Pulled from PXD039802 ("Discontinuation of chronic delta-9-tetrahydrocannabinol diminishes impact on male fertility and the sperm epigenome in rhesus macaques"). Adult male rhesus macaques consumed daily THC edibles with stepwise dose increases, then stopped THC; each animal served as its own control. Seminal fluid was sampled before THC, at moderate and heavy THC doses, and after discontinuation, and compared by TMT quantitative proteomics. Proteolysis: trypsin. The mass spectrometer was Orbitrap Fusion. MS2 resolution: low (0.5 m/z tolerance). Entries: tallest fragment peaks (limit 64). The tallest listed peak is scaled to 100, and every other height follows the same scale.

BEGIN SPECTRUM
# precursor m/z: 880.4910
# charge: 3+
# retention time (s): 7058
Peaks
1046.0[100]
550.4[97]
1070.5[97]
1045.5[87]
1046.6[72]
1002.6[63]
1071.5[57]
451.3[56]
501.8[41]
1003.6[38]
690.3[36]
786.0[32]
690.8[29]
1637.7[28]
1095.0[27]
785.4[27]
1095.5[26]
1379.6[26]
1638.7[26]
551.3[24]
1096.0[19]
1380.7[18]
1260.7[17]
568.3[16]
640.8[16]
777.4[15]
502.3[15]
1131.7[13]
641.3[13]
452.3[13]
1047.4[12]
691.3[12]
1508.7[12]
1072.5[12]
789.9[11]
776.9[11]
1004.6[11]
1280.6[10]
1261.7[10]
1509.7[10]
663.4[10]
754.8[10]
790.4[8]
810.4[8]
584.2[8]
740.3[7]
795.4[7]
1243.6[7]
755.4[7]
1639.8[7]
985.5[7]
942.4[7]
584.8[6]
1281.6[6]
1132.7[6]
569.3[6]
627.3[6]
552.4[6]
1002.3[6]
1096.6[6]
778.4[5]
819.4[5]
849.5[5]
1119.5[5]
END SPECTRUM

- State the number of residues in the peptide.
  17 residues.

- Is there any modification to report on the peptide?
  Yes, specifically a TMTpro tag on the N-terminus and a TMTpro tag on K17.

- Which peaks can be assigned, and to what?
  b15^2	1046.0
y2	550.4
b6	1070.5
y6	1002.6
b6 isotope	1071.5
y1	451.3
y6^2	501.8
y6 isotope	1003.6
b9^2	690.3
b11	1637.7
b16^2	1095.0
y11^2	785.4
b9	1379.6
b11 isotope	1638.7
b9 isotope	1380.7
y8	1260.7
b8^2	640.8
y4 or b4-H2O	777.4
y7	1131.7
y1 isotope	452.3
b10	1508.7
y11-NH3^2 or y11-H2O^2	776.9
b8	1280.6
y8 isotope	1261.7
b10 isotope	1509.7
y3	663.4
b10^2	754.8
b11-H2O^2	810.4
b4	795.4
y8-NH3	1243.6
y6-NH3	985.5
b5	942.4
b8 isotope	1281.6
y7 isotope	1132.7
b11^2	819.4
y12^2	849.5

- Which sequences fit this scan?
  [+304.2071]-VFDEFQPLVEEPQNLVK[+304.2071] (very high, 99%)

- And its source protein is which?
  Albumin (ALB, Q28522), residues 389 to 405 (other genes whose proteins hold it: 1).

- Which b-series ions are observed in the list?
  b4, b5, b6, b8, b9, b10, b11, b15 and b16.

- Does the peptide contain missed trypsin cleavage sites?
  None.

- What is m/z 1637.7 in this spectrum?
  The signal at m/z 1637.7 is annotated b11: the first 11 residues (VFDEFQPLVEE), charge 1+.